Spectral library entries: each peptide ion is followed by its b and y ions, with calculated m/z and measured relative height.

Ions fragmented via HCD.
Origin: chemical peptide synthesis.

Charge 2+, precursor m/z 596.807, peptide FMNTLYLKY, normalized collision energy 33
182.08  4380 <y1>, 279.12  4229 <b2>, 310.18  9180 <y2>, 393.16  1428 <b3>, 423.26  3425 <y3>, 494.21  943 <b4>
586.32  4229 <y4>, 607.29  517 <b5>, 699.41  2318 <y5>, 770.35  352 <b6>, 800.46  2380 <y6>, 883.44  157 <b7>
914.50  10000 <y7>, 1045.54  2961 <y8>

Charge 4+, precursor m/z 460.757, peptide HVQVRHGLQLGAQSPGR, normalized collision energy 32
165.10  1544 <y3++>, 175.12  1564 <y1>, 208.62  398 <y4++>, 232.14  746 <y2>, 237.13  2303 <b2>, 272.15  86 <b7+++>
272.65  137 <y5++>, 309.85  79 <b8+++>, 310.68  68 <b5++>, 329.19  4558 <y3>, 352.53  3000 <b9+++>, 365.19  85 <b3>
379.21  296 <b6++>, 390.23  440 <b10+++>, 407.73  1940 <b7++>, 409.24  1172 <b11+++>, 416.23  6133 <y4>, 432.91  92 <b12+++>
464.26  5356 <b4>, 464.27  5356 <b8++>, 528.30  10000 <b9++>, 544.28  3269 <y5>, 584.84  1370 <b10++>, 613.35  5762 <b11++>
615.32  1685 <y6>, 620.36  124 <b5>, 648.87  2255 <b12++>, 672.34  2830 <y7>, 712.90  524 <b13++>, 785.43  565 <y8>
927.53  291 <b8>

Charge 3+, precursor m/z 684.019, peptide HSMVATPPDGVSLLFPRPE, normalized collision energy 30
225.10  994 <b2>, 245.11  647 <y2>, 249.64  90 <y4++>, 314.15  97 <b6++>, 323.17  347 <y5++>, 356.14  500 <b3>
362.68  224 <b7++>, 401.21  640 <y3>, 411.20  121 <b8++>, 455.21  1000 <b4>, 468.72  51 <b9++>, 497.23  914 <b10++>
498.27  7822 <y4>, 526.24  1743 <b5>, 546.76  795 <b11++>, 590.28  821 <b12++>, 627.29  6777 <b6>, 645.34  10000 <y5>
646.82  100 <b13++>, 663.86  216 <y12++>, 703.36  258 <b14++>, 712.38  3057 <y13++>, 724.34  325 <b7>, 758.42  7007 <y6>
798.43  61 <y15++>, 821.40  70 <b8>, 871.50  1682 <y7>, 936.42  460 <b9>, 958.54  4294 <y8>, 993.45  1860 <b10>
1057.60  137 <y9>, 1092.51  458 <b11>, 1114.63  357 <y10>, 1179.55  680 <b12>, 1229.65  397 <y11>, 1292.63  405 <b13>
1326.71  598 <y12>, 1405.71  161 <b14>

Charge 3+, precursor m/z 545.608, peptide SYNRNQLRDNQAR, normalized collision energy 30
175.12  6836 <y1>, 246.16  638 <y2>, 251.10  2583 <b2>, 374.21  846 <y3>, 382.18  1207 <b6++>, 436.74  1418 <y7++>
488.26  7427 <y4>, 500.77  1053 <y8++>, 516.77  2151 <b8++>, 521.25  975 <b4>, 557.79  3955 <y9++>, 574.28  10000 <b9++>
603.28  3655 <y5>, 631.31  2445 <b10++>, 635.29  674 <b5>, 695.33  4827 <b11++>, 730.85  7002 <b12++>, 763.35  1866 <b6>

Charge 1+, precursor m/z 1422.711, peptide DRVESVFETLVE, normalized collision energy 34
247.13  916 <y2>, 272.14  3601 <b2>, 371.20  1060 <b3>, 500.25  10000 <b4>, 587.28  2360 <b5>, 686.35  1954 <b6>
833.42  1407 <b7>, 962.46  4905 <b8>, 1063.51  1118 <b9>, 1176.59  1189 <b10>, 1275.66  945 <b11>, 1307.68  2467 <y11>

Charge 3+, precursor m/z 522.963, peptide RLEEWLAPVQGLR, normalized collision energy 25
175.12  111 <y1>, 237.15  16 <y4++>, 270.19  17 <b2>, 286.68  43 <y5++>, 288.20  22 <y2>, 335.21  7012 <y6++>
345.22  450 <y3>, 357.68  876 <b5++>, 370.72  1636 <y7++>, 399.24  103 <b3>, 414.22  1130 <b6++>, 427.27  12 <y8++>
449.74  736 <b7++>, 473.28  1345 <y4>, 498.27  78 <b8++>, 528.28  740 <b4>, 572.35  713 <y5>, 611.83  14 <b10++>
640.34  22 <b11++>, 669.40  10000 <y6>, 714.36  4504 <b5>, 740.44  2023 <y7>, 827.44  3582 <b6>, 853.53  195 <y8>
898.48  3208 <b7>, 1094.60  35 <b9>

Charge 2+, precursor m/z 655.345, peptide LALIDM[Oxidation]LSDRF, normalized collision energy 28
166.09  187 <y1>, 185.13  8091 <b2>, 298.21  10000 <b3>, 322.19  1035 <y2>, 392.69  156 <y6++>, 411.30  1050 <b4>
437.21  831 <y3>, 450.20  580 <y7++>, 506.74  1194 <y8++>, 524.25  2893 <y4>, 526.32  437 <b5>, 563.28  4431 <y9++>
572.81  720 <b10++>, 598.80  626 <y10++>, 637.33  1469 <y5>, 673.36  445 <b6>, 784.37  1494 <y6>, 786.44  154 <b7>
873.48  36 <b8>, 899.39  7339 <y7>, 988.50  40 <b9>, 1012.48  3689 <y8>, 1125.56  1769 <y9>, 1144.60  40 <b10>
1196.60  594 <y10>

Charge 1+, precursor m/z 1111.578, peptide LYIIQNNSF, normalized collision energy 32
166.09  80 <y1>, 253.12  299 <y2>, 277.15  10000 <b2>, 367.16  184 <y3>, 390.24  4805 <b3>, 481.20  253 <y4>
503.32  529 <b4>, 609.26  325 <y5>, 631.38  182 <b5>, 722.35  85 <y6>, 745.42  70 <b6>, 859.47  43 <b7>

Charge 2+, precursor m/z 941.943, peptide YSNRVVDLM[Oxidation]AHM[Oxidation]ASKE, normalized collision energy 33
148.06  481 <y1>, 276.16  2258 <y2>, 363.19  1382 <y3>, 434.22  2079 <y4>, 581.26  2026 <y5>, 620.32  2177 <b5>
651.82  3347 <b11++>, 718.32  1078 <y6>, 719.38  1705 <b6>, 725.33  3635 <b12++>, 760.85  1106 <b13++>, 834.41  10000 <b7>
868.42  2671 <b15++>, 947.49  2529 <b8>, 1094.53  1368 <b9>, 1165.57  2020 <b10>, 1302.63  1582 <b11>